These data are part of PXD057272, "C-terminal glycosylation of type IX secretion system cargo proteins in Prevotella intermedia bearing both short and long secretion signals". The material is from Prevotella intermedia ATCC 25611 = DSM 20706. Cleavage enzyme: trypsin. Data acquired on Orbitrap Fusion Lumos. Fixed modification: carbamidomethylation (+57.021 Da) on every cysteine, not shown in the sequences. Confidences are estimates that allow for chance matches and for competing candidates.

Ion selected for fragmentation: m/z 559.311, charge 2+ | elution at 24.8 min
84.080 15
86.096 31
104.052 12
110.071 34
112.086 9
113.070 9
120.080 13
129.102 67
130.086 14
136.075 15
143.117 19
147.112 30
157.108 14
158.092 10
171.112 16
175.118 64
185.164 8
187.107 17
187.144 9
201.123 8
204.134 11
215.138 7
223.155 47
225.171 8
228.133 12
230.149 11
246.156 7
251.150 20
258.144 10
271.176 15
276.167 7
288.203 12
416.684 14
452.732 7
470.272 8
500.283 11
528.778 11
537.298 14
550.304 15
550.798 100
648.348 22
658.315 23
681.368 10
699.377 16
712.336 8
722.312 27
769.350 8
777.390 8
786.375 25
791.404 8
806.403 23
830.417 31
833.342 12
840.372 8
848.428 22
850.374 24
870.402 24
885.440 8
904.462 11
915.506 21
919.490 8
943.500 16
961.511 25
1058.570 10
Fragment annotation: 175.118 [y(1) +R]; 288.203 [y(2) +I]; 648.348 [y(6)]; 777.390 [y(7) +E]; 848.428 [y(8) +A]; 961.511 [y(9) +I]; 470.272 [b(4)]; 699.377 [b(7) +GAT]; 830.417 [b(8) +M]; 943.500 [b(9) +I]; 157.108 [y(1)-H2O]; 158.092 [y(1)-NH3]; 271.176 [y(2)-NH3]; 681.368 [b(7)-H2O]; 915.506 [a(9)]; 550.304 [precursor-H2O^2+]; 550.798 [precursor-NH3^2+]; 86.096 [imm L/I]; 104.052 [imm M]; 112.086 [imm R-NH3]
Best candidate: RIAEGATMIR [99%]
Chemical formula: C46H84N16O14S; Monoisotopic mass: 1116.6074 Da; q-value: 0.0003; Protein match: Pyridoxal 5'-phosphate synthase subunit PdxS (pdxS, A0A0S3UJQ7); Protein positions: 137-146; Taxon: Prevotella intermedia; Residues the ladder does not order: G5-T7